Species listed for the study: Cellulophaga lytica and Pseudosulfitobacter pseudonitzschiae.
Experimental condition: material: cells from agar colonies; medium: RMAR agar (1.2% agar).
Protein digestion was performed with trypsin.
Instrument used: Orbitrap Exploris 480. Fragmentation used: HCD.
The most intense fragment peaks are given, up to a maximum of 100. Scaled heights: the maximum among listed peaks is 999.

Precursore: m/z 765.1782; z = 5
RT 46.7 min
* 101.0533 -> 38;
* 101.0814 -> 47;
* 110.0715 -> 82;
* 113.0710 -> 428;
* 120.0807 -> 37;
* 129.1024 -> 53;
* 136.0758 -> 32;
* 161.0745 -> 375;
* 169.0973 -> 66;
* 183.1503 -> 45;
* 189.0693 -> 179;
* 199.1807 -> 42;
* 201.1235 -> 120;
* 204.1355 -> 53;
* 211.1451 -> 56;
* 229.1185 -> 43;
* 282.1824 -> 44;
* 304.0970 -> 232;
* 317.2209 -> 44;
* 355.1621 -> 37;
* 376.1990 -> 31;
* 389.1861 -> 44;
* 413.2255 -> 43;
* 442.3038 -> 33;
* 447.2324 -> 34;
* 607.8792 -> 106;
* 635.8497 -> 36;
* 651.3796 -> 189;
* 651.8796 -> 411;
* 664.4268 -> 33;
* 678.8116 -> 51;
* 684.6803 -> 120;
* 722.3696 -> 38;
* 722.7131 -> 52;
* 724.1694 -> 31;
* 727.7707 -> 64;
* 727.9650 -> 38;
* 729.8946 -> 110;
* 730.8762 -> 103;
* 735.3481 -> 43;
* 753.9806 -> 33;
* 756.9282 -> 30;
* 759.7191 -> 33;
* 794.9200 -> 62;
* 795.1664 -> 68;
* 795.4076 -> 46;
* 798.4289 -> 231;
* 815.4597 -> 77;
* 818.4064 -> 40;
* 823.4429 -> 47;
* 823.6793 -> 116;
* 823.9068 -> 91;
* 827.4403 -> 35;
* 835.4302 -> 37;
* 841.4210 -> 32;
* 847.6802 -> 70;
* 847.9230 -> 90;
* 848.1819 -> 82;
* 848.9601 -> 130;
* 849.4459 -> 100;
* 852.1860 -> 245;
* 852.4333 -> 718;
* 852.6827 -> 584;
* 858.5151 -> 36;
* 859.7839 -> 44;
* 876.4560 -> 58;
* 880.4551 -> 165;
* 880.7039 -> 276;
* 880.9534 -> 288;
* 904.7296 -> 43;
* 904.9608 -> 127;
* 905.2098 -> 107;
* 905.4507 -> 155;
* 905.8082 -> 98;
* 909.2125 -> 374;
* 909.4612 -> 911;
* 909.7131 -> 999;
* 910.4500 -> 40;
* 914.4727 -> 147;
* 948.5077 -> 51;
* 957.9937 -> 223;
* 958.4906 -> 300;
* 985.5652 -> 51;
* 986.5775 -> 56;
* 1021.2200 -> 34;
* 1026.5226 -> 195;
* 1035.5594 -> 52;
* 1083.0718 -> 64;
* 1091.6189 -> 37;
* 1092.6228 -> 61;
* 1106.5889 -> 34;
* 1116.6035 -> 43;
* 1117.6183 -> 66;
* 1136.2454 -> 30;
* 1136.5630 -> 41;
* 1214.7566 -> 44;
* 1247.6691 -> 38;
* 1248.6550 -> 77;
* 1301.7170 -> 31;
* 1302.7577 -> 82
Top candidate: GMDIDDDAFKHVEAIIHSMTPVERETPNLLNASR 90%
Modified residues: none
Chemical formula: C163H261N47O55S2
Calculated mass: 3820.8513 Da
Precursor error: +0.9 ppm
Share of listed intensity explained: 20%
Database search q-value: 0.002
Protein match: Signal recognition particle protein (ffh, F0RF31)
Observed mass: 3820.855 Da
Labelled peaks: 110.07 (imm H), 120.08 (imm F), 161.07 (a2+), 189.07 (b2+), 304.10 (b3+), 447.23 (y4+), 635.85 (y11++), 684.68 (y18+++), 722.37 (y19+++), 798.43 (y14++), 848.96 (y15++), 859.78 (y23+++), 914.47 (y16++), 957.99 (y17++), 958.49 (y17++ isotope), 1026.52 (y18++), 1083.07 (y19++)
Probably mixed in: APIMMQQLEAVLGK [z=2] - 169.10 (b2+), 204.14 (y2+), 282.18 (b3+), 317.22 (y3+), 413.23 (b4+), 985.57 (y9+), 1116.60 (y10+)